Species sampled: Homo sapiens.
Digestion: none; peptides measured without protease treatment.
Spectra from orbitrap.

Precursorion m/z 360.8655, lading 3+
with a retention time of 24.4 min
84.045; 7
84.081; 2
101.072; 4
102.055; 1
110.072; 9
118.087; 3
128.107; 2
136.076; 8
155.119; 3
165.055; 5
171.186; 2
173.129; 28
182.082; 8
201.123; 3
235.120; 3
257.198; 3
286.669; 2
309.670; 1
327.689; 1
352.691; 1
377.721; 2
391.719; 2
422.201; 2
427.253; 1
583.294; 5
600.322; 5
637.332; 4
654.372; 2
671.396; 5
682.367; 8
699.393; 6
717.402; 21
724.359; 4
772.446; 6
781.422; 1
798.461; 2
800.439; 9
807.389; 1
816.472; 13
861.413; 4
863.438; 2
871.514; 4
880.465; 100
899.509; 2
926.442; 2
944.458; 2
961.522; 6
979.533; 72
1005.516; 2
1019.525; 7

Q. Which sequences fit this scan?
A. TVSRAREVY
Estimated probability: 99%

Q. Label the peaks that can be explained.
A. 84.05 [E-H2O immonium]; 102.06 [E immonium]; 136.08 [Y immonium]; 173.13 [a2]; 182.08 [y1]; 201.12 [b2]; 327.69 [b6-NH3++]; 391.72 [b7-H2O++]; 637.33 [y5]; 654.37 [b6-NH3]; 671.40 [b6]; 772.45 [a7]; 800.44 [b7]; 863.44 [y7-NH3]; 871.51 [a8]; 880.47 [y7]; 899.51 [b8]; 961.52 [y8-H2O]; 979.53 [y8]

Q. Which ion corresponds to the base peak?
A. You are looking at y7 at m/z 880.465, which corresponds to the last 7 residues (SRAREVY), charge 1+.

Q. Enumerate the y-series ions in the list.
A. y1, y5, y7 and y8.

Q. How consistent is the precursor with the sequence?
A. The error is +2.1 ppm, given a calculated m/z of 360.8647.

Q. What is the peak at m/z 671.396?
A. What appears at m/z 671.396 is b6, namely the first 6 residues (TVSRAR), charge 1+.